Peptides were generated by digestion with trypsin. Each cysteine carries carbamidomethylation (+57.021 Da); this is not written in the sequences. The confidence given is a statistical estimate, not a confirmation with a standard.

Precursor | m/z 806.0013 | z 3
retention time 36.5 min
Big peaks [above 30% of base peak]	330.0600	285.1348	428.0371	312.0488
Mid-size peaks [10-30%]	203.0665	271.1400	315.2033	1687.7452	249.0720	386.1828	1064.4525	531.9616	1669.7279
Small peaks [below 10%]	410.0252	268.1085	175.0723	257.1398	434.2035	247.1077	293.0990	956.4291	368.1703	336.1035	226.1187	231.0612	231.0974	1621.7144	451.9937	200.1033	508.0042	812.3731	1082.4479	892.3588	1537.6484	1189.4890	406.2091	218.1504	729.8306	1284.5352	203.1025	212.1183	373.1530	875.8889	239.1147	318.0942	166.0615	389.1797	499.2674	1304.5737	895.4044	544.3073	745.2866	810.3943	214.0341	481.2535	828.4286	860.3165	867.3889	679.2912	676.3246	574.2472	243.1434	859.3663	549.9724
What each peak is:
y2	249.0720
y3	336.1035
b2	285.1348
b3	386.1828
b4	499.2674
b16	1687.7452
y2-H2O	231.0612
y3-H2O	318.0942
b3-H2O	368.1703
b4-H2O	481.2535
b8-NH3(2+)	406.2091
b16-H2O	1669.7279
a2	257.1398
internal GGK	243.1434
internal PQM(+15.99)	373.1530
Possible identities:
1) FHTLSGGKPQM(+15.99)EGADDYTESDD [0.90]
PTMs: oxidation on M11; Monoisotopic mass: 2414.9809 Da; Precursor mass error: +0.5 ppm; Backbone bonds with an ion: 6 of 21; Observed mass: 2414.982 Da; Order not fixed by the main ion series: F1-H2, S5-D16, Y17-E19